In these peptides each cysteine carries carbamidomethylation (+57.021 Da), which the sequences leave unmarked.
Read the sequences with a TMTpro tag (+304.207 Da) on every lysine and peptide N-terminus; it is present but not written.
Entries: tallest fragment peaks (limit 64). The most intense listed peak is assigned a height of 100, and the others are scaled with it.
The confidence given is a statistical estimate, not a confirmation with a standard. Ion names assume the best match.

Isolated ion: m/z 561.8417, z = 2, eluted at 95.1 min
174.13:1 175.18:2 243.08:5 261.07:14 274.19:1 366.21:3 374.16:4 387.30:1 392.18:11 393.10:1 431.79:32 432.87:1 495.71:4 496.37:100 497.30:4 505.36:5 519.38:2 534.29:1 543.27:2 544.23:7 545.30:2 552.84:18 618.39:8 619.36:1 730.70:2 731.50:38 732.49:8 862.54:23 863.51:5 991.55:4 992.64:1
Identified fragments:
- y2 +EL, 261.07
- y3 +M, 392.18
- b4, 731.50
- b5 +M, 862.54
- b6 +E, 991.55
- y2-H2O, 243.08
- y3-H2O, 374.16
- y5 or b3, 618.39
- parent-H2O 2+, 552.84
- y3 iso1, 393.10
- b4 iso1, 732.49
- b5 iso1, 863.51
- b6 iso1, 992.64
Candidate: TVLIMEL
Probability: 98%
Chemical formula: C45[13C]7H92N8[15N]2O14S
Mass error: -0.2 ppm
Backbone bonds with an ion: 3 of 6
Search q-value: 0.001
From protein: ATP synthase F(1) complex subunit beta, mitochondrial (ATP5F1B, P06576)
Residues: 213-219
Taxon: Homo sapiens
Neutral mass: 1121.669 Da
Residues the ladder does not order: T1-I4

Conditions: The sample material stems from Homo sapiens. Conditions of this sample: material: retina (macular punch inferior to fovea); mixed in multiplex: post-mortem interval 12 h and 18 h, 7 donors; fraction: high pH fraction 26% acetonitrile. Peptides were generated by digestion with trypsin. Instrument and fragmentation method: Orbitrap Eclipse, CID. Fragments were measured at unit resolution, so match them within 0.5 m/z.